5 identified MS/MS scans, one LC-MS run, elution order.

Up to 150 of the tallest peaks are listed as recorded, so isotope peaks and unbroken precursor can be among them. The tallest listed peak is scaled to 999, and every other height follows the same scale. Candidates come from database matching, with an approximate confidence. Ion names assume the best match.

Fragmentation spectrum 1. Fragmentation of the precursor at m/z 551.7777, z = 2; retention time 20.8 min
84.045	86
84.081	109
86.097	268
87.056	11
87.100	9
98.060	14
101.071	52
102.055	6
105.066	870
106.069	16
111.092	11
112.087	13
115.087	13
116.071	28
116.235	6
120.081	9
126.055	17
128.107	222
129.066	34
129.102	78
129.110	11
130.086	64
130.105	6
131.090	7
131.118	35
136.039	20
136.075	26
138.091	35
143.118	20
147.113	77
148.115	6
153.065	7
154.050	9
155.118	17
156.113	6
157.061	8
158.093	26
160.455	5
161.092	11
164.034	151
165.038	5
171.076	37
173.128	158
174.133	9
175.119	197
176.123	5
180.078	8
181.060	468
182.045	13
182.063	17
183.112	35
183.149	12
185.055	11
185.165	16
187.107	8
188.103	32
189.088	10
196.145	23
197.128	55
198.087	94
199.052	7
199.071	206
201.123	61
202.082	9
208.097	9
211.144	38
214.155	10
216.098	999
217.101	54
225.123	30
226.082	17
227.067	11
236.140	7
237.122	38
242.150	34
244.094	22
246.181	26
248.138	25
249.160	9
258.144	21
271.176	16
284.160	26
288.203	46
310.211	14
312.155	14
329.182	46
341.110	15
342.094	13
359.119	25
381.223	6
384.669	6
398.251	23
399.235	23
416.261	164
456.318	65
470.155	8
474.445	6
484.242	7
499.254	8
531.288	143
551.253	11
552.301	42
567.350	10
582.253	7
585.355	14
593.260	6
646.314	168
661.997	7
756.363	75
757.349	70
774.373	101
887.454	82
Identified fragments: [(175.119, "y1"), (288.203, "y2"), (416.261, "y3"), (531.288, "y4"), (646.314, "y5"), (774.373, "y6"), (887.454, "y7"), (216.098, "b2"), (329.182, "b3"), (158.093, "y1-NH3"), (271.176, "y2-NH3"), (398.251, "y3-H2O"), (399.235, "y3-NH3"), (756.363, "y6-H2O"), (757.349, "y6-NH3"), (499.254, "y8-H2O^2"), (198.087, "b2-H2O"), (199.071, "b2-NH3"), (312.155, "b3-NH3"), (188.103, "a2"), (214.155, "int. QI-CO"), (242.150, "int. QI"), (244.094, "int. QD"), (359.119, "int. QDD"), (84.045, "imm Q-NH3"), (86.097, "imm L/I"), (101.071, "imm Q"), (112.087, "imm R-NH3"), (87.100, "imm L/I+i"), (176.123, "y1+i"), (217.101, "b2+i")]
Best candidate: SQIQDDQLR (0.99)
Mass error: -0.5 ppm | Bonds covered: 7 of 8 | Protein: Nucleotide-binding protein BG04_2957 (BG04_2957, A0A0B6AL62)

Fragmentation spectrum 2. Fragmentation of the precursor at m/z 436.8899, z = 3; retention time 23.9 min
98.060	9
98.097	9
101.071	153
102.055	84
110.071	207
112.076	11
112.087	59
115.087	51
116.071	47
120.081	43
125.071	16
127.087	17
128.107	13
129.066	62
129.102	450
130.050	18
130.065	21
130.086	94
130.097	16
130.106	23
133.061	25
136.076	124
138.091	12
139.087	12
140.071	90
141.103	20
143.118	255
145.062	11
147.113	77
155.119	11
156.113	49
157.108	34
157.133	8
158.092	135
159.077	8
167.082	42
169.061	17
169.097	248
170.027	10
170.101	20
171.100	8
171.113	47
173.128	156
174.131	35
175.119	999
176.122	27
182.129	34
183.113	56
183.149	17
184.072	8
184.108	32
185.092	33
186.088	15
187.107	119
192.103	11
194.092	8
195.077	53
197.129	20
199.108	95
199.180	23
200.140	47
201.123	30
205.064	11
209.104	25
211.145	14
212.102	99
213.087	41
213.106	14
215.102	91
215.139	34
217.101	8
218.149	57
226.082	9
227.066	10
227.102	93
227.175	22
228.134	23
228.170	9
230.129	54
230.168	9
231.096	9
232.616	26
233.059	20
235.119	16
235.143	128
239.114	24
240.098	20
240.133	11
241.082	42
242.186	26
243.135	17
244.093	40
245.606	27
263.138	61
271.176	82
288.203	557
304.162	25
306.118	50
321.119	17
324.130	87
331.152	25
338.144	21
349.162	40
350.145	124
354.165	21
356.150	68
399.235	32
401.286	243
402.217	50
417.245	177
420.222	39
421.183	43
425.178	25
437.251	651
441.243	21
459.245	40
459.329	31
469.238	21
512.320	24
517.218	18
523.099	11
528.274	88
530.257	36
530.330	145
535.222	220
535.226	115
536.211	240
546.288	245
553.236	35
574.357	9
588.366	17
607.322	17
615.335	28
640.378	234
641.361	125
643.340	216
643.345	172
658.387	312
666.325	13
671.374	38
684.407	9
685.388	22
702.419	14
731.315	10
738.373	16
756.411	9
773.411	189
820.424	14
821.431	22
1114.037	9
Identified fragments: [(175.119, "y1"), (288.203, "y2"), (417.245, "y3"), (546.288, "y4"), (643.340, "y5"), (553.236, "b5"), (666.325, "b6"), (157.108, "y1-H2O"), (158.092, "y1-NH3"), (271.176, "y2-NH3"), (399.235, "y3-H2O"), (528.274, "y4-H2O"), (212.102, "b2-H2O"), (213.087, "b2-NH3"), (349.162, "b3-H2O"), (350.145, "b3-NH3"), (421.183, "b4-NH3"), (535.226, "b5-H2O"), (536.211, "b5-NH3"), (101.071, "a1"), (324.130, "int. HAD"), (425.178, "int. THAD"), (102.055, "imm E"), (110.071, "imm H"), (112.087, "imm R-NH3"), (176.122, "y1+i"), (213.106, "b2-H2O+i")]
Best candidate: QTHADIPEEIR (0.99)
Mass error: +0.7 ppm | Bonds covered: 6 of 10 | Protein: Glycine cleavage system P-family protein (BG04_3710, A0A0B6AFC5)

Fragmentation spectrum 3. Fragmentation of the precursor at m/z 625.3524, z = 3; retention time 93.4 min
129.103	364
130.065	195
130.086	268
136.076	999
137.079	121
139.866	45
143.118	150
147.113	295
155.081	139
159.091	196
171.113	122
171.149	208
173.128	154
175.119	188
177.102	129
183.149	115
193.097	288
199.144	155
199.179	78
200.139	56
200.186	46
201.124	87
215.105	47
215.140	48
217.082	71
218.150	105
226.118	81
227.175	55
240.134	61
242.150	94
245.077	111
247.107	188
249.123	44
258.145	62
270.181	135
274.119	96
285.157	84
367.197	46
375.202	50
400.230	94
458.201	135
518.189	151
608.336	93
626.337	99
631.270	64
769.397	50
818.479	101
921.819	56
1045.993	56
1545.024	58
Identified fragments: [(147.113, "y1"), (367.197, "y3"), (608.336, "y5"), (818.479, "y7"), (199.144, "b2"), (270.181, "b3"), (129.103, "y1-H2O"), (130.086, "y1-NH3"), (171.149, "a2"), (226.118, "int. APG"), (242.150, "int. AVA"), (136.076, "imm Y"), (137.079, "imm Y+i")]
Best candidate: VVAVAPGFVDTPIIQGYK (0.90)
Mass error: +0.2 ppm | Bonds covered: 6 of 17 | Protein: Short chain dehydrogenase family protein (BG04_28, A0A0B6AXK1)

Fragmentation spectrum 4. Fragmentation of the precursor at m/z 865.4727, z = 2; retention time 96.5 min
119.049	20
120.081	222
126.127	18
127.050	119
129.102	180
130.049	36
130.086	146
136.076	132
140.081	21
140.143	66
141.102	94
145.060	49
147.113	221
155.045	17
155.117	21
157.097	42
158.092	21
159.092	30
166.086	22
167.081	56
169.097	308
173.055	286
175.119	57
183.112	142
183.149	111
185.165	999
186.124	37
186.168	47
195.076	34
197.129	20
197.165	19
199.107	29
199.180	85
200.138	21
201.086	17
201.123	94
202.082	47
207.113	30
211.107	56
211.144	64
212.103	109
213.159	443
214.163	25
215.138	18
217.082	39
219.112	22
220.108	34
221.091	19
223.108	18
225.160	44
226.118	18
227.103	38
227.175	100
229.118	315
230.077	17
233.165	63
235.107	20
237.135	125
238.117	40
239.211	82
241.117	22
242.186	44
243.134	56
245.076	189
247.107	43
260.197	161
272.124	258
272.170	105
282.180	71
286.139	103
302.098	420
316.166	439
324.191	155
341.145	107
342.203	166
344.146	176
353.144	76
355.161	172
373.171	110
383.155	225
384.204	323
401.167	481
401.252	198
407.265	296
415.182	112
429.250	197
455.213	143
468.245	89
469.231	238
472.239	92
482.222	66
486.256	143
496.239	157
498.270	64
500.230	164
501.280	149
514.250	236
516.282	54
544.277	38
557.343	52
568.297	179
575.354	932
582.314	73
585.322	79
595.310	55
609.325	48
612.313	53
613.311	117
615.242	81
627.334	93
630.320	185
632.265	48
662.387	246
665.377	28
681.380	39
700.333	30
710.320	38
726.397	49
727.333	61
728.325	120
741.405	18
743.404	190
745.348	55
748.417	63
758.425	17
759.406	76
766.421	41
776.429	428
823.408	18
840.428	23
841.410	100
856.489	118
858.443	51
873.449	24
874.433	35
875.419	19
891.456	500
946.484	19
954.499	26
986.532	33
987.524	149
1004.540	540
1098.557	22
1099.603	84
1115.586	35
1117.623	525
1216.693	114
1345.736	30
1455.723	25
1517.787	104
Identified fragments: [(147.113, "y1"), (260.197, "y2"), (407.265, "y3"), (575.354, "y5"), (662.387, "y6"), (776.429, "y7"), (891.456, "y8"), (1004.540, "y9"), (1117.623, "y10"), (1216.693, "y11"), (1345.736, "y12"), (1517.787, "y14"), (213.159, "b2"), (514.250, "b5"), (726.397, "b7"), (129.102, "y1-H2O"), (130.086, "y1-NH3"), (758.425, "y7-H2O"), (873.449, "y8-H2O"), (874.433, "y8-NH3"), (986.532, "y9-H2O"), (1099.603, "y10-H2O"), (496.239, "b5-H2O"), (595.310, "b6-H2O"), (185.165, "a2"), (242.186, "a3"), (486.256, "a5"), (141.102, "int. PA-CO"), (145.060, "int. GD-CO"), (157.097, "int. VG"), (169.097, "int. PA"), (173.055, "int. GD"), (199.180, "int. LL-CO"), (201.123, "int. EV-CO"), (202.082, "int. NS"), (211.107, "int. EV-H2O"), (217.082, "int. DE-CO"), (219.112, "int. AF"), (227.175, "int. LL"), (229.118, "int. EV"), (230.077, "int. DN"), (245.076, "int. DE"), (272.124, "int. VGD"), (302.098, "int. GDE"), (316.166, "int. PAF"), (324.191, "int. EVL-H2O"), (342.203, "int. EVL"), (344.146, "int. DEV"), (401.167, "int. VGDE"), (429.250, "int. PAFL"), (120.081, "imm F"), (186.168, "a2+i"), (214.163, "b2+i")]
Best candidate: IVGDEVLLDNSPAFLK (0.99)
Mass error: +0.6 ppm | Bonds covered: 12 of 15 | Protein: Protein IolS (iolS, A0A0B6AM42)
Another precursor seems to contribute: VHFPALTPIYPNEQMLLETQPR [z=3] - y1 175.119, b2 237.135, y2 272.170, b3 384.204, y4 501.280, y5 630.320, b6 665.377, y6 743.404, b7 766.421, y7 856.489, y8 987.524, y9 1115.586, y12 1455.723

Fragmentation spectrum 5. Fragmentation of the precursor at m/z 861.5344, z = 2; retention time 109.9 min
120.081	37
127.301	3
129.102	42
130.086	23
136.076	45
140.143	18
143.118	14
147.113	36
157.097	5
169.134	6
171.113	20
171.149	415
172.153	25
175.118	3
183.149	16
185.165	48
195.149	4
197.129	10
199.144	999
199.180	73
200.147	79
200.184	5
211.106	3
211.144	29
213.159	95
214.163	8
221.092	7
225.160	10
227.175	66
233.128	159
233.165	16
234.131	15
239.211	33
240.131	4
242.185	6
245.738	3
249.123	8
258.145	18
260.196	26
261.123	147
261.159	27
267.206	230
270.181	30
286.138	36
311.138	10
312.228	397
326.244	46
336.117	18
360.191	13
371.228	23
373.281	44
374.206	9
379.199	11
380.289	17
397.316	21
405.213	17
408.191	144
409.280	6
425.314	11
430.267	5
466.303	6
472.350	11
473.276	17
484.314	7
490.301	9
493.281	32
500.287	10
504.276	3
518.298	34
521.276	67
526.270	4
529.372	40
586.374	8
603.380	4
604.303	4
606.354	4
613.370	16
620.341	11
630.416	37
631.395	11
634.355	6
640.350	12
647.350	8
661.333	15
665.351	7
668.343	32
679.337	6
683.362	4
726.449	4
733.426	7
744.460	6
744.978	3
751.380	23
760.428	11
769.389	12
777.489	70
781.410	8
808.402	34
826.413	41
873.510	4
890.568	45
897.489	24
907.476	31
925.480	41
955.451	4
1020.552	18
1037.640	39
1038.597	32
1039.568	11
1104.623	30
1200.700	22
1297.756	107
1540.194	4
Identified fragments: [(147.113, "y1"), (260.196, "y2"), (373.281, "y3"), (472.350, "y4"), (529.372, "y5"), (630.416, "y6"), (777.489, "y7"), (890.568, "y8"), (1037.640, "y9"), (1200.700, "y10"), (1297.756, "y11"), (199.144, "b2"), (312.228, "b3"), (425.314, "b4"), (129.102, "y1-H2O"), (130.086, "y1-NH3"), (242.185, "y2-H2O"), (171.149, "a2"), (397.316, "a4"), (157.097, "int. GV"), (183.149, "int. LP-CO"), (185.165, "int. VI-CO"), (199.180, "int. IL-CO"), (211.144, "int. LP"), (213.159, "int. VI"), (227.175, "int. IL"), (233.128, "int. PY-CO"), (233.165, "int. FL-CO"), (249.123, "int. FT"), (258.145, "int. TGV"), (261.123, "int. PY"), (261.159, "int. FL"), (270.181, "int. GVL"), (311.138, "int. YF"), (326.244, "int. VIL"), (371.228, "int. TGVL"), (374.206, "int. LPY"), (405.213, "int. FTGV"), (408.191, "int. PYF"), (521.276, "int. LPYF"), (668.343, "int. PYFLF"), (769.389, "int. PYFLFT"), (120.081, "imm F"), (136.076, "imm Y"), (172.153, "a2+i"), (200.147, "b2+i"), (200.184, "int. IL-CO+i"), (214.163, "int. VI+i"), (234.131, "int. PY-CO+i")]
Best candidate: VVILPYFLFTGVLIK (0.99)
Mass error: +0.6 ppm | Bonds covered: 13 of 14

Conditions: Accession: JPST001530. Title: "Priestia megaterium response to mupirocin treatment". The analysed material came from Priestia megaterium NBRC 15308 = ATCC 14581. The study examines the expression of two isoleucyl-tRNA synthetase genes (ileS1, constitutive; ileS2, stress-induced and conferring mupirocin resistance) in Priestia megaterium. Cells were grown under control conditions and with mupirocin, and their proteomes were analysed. Experimental condition: strain: NBRC 15308 (ATCC 14581). For digestion, trypsin was used. MS instrument: Q Exactive.